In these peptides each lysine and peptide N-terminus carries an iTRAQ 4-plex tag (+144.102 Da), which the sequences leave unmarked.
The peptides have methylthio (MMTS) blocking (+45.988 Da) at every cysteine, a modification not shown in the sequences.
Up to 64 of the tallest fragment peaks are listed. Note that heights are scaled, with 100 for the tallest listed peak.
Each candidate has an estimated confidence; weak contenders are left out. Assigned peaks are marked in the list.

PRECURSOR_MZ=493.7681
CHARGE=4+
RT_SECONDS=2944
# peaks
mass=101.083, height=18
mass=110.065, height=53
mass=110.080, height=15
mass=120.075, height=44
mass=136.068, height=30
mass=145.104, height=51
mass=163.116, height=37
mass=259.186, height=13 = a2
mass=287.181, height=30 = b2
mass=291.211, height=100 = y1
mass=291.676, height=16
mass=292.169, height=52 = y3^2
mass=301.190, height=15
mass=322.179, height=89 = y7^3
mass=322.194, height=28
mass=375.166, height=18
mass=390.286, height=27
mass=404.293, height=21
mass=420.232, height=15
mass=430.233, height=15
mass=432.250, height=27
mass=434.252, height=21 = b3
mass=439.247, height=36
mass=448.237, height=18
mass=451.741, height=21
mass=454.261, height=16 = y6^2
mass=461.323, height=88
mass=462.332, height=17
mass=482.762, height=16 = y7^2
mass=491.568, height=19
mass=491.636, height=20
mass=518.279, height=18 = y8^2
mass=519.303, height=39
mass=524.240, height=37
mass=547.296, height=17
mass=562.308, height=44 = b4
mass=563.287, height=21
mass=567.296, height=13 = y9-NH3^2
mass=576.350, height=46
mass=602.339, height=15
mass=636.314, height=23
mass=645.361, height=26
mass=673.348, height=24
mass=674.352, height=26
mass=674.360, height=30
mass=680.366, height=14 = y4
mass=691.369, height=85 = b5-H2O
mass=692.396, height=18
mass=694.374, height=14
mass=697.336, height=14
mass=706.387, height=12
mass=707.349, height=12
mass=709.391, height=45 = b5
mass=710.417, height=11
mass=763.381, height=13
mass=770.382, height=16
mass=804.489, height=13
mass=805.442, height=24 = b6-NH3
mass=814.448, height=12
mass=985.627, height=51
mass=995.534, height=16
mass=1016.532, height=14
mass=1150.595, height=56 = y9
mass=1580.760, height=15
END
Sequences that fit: {"AAFQFIDAGARPEYK": 0.99}
Modifications: only the fixed ones
Chemical formula: C86[13C]6H138N22[15N]2O24
Precursor error: -1.3 ppm
Matched intensity: 35%
Observed mass: 1971.043 Da
Order not fixed by the main ion series: A1-A2, A10-R11, E13-Y14

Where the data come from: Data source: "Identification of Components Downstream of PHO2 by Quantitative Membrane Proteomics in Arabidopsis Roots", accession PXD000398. The origin of the sample is Arabidopsis thaliana. Sample details: material: root; fraction: SCX fraction 48. The protease used was trypsin. These spectra were measured on TripleTOF 5600.